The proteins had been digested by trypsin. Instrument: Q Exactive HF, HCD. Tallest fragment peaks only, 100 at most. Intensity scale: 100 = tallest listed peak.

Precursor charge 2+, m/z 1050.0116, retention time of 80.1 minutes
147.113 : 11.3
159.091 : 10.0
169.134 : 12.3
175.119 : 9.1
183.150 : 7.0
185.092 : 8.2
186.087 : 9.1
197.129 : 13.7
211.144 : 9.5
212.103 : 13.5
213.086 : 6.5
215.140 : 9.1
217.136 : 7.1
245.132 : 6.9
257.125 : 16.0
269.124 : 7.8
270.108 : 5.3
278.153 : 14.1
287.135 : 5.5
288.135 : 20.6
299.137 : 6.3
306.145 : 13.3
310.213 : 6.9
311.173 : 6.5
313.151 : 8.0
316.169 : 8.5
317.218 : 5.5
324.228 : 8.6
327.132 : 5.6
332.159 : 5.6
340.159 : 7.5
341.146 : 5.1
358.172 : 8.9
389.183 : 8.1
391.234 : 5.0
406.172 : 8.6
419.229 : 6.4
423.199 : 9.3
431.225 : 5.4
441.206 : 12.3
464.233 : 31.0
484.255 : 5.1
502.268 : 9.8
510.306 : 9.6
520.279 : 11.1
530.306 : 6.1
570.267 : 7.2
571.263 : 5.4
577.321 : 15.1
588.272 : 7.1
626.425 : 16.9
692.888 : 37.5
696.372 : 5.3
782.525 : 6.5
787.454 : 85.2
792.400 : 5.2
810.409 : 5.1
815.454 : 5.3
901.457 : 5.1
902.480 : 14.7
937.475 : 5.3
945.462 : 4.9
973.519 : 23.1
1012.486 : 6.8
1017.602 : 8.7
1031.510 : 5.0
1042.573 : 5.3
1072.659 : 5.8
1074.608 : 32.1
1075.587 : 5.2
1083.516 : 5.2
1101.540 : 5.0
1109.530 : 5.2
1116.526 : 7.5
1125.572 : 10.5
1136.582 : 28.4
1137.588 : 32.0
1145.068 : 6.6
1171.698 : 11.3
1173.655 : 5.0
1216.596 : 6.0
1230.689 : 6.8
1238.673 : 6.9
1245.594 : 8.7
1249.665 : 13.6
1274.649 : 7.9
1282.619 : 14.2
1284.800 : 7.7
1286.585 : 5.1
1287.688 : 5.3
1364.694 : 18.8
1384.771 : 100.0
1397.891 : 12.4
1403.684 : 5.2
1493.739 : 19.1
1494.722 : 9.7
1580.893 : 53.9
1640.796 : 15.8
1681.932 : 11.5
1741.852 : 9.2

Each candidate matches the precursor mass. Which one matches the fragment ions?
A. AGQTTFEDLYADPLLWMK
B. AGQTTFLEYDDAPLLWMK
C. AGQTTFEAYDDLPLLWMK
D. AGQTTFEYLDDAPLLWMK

Answer: A, AGQTTFEDLYADPLLWMK. Matched b and y fragment ions: 15 for A, 11 for B, 11 for C and 12 for D.

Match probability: 99%
Matched peaks: {"y1+": 147.113, "y2+": 278.153, "y3+": 464.233, "y4+": 577.321, "y6+": 787.454, "y7+": 902.480, "y8+": 973.519, "y9+": 1136.582, "y10+": 1249.665, "y11+": 1364.694, "y12+": 1493.739, "y13+": 1640.796, "y14+": 1741.852, "b3+": 257.125, "b4+": 358.172, "b4-H2O+": 340.159, "b4-NH3+": 341.146, "b5-H2O+": 441.206, "b6-H2O+": 588.272, "internal GQT-H2O": 269.124, "internal GQT": 287.135, "internal PLL": 324.228, "internal PLLW": 510.306, "imm(W)": 159.091, "y9+ isotope": 1137.588}
Probable second peptide in the scan: ASFITPVPGGVGPMTIAMLLK (2+, m/z 1050.59): b3+ 306.145, b4+ 419.229, b5+ 520.279, y10+ 1074.608, y12+ 1230.689, y14+ 1384.771, y16+ 1580.893, y17+ 1681.932